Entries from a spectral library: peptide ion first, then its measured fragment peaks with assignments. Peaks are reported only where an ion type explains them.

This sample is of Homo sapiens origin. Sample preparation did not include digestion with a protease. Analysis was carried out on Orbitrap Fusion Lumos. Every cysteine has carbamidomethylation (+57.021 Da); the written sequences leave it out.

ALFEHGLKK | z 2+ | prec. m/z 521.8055
120.08|34 [immonium F] 129.10|198 [y1-H2O+] 130.09|28 [y1-NH3+] 147.11|52 [y1+] 157.13|113 [a2+]
185.13|62 [b2+] 275.21|22 [y2+] 277.12|12 [internal FE] 332.20|15 [b3+] 445.31|32 [y4+]
570.30|14 [a5+] 582.37|98 [y5+] 598.30|23 [b5+] 655.32|22 [b6+] 693.40|10 [y6-H2O+]
711.41|74 [y6+] 768.40|55 [b7+] 840.47|44 [y7-H2O+] 858.48|551 [y7+] 896.50|61 [b8+]
953.56|11 [y8-H2O+] 971.57|150 [y8+] 1042.60|999 [prec+]
Confidence in the match: secure, 99%

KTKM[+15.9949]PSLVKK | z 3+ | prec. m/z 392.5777
129.10|999 [y1-H2O+] 130.09|162 [y1-NH3+] 147.11|220 [y1+] 212.14|53 [b2-H2O+] 230.15|161 [b2+]
244.63|33 [b4-NH3++] 257.20|83 [y2-H2O+] 275.21|151 [y2+] 298.18|63 [internal PSL] 341.22|50 [b3-NH3+]
345.19|30 [b6++] 358.24|50 [b3+] 374.27|121 [y3+] 377.18|56 [internal TKM[+15.9949]] 397.24|49 [internal PSLV]
487.36|167 [y4+] 525.34|46 [internal PSLVK] 574.39|96 [y5+] 653.43|40 [y6-H2O+] 671.44|407 [y6+]
754.48|98 [y7-CH4SO+] 818.48|127 [y7+] 837.52|47 [b8-CH4SO+] 901.52|32 [b8+] 946.57|79 [y8+]
983.62|179 [y9-CH4SO+] 1029.61|91 [b9+] 1047.62|233 [y9+] 1175.72|155 [prec+]
Confidence in the match: secure, 99%

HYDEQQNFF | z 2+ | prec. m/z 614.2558
101.07|72 [immonium Q] 110.07|77 [immonium H] 120.08|774 [immonium F] 136.08|50 [immonium Y] 166.09|163 [y1+]
301.13|153 [b2+] 313.15|183 [y2+] 328.13|91 [b5-H2O++] 337.13|117 [b5++] 398.14|89 [b3-H2O+]
416.16|141 [b3+] 458.18|66 [b7++] 545.20|240 [b4+] 673.26|599 [b5+] 801.32|489 [b6+]
898.34|77 [b7-NH3+] 915.36|999 [b7+] 1062.43|354 [b8+]
Confidence in the match: secure, 99%

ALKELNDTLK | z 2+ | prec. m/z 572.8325
129.10|291 [y1-H2O+] 130.09|17 [y1-NH3+] 147.11|46 [y1+] 157.13|62 [a2+] 185.13|41 [b2+]
242.19|31 [y2-H2O+] 361.24|18 [y3+] 442.26|17 [b4+] 563.83|20 [prec-H2O++] 564.32|26 [prec-NH3++]
590.31|38 [y5+] 703.40|81 [y6+] 832.44|231 [y7+] 943.51|34 [y8-NH3+] 960.53|472 [y8+]
1073.62|99 [y9+] 1144.65|999 [prec+]
Confidence in the match: secure, 99%

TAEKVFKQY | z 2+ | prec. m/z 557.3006
101.07|50 [immonium Q] 136.08|33 [immonium Y] 145.10|106 [a2+] 173.09|121 [b2+] 182.08|33 [y1+]
292.13|69 [y2-H2O+] 293.11|65 [y2-NH3+] 302.13|44 [b3+] 310.14|72 [y2+] 406.73|41 [y6++]
430.23|37 [b4+] 438.23|38 [y3+] 471.26|64 [y7++] 506.78|41 [y8++] 529.30|125 [b5+]
548.30|41 [prec-H2O++] 585.30|62 [y4+] 676.36|69 [b6+] 684.37|51 [y5+] 804.46|127 [b7+]
812.46|97 [y6+] 914.51|133 [b8-H2O+] 923.50|79 [y7-H2O+] 932.52|220 [b8+] 941.51|103 [y7+]
1113.59|999 [prec+]
Confidence in the match: secure, 99%

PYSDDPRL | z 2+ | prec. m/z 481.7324
136.08|60 [immonium Y] 233.13|334 [a2+] 254.16|41 [internal PR] 261.12|109 [b2+] 348.15|31 [b3+]
368.23|32 [y3-NH3+] 385.25|999 [y3+] 463.18|18 [b4+] 560.20|31 [b5-H2O+] 578.21|231 [b5+]
702.34|276 [y6+] 865.40|280 [y7+] 962.46|63 [prec+]
Confidence in the match: probable, 95%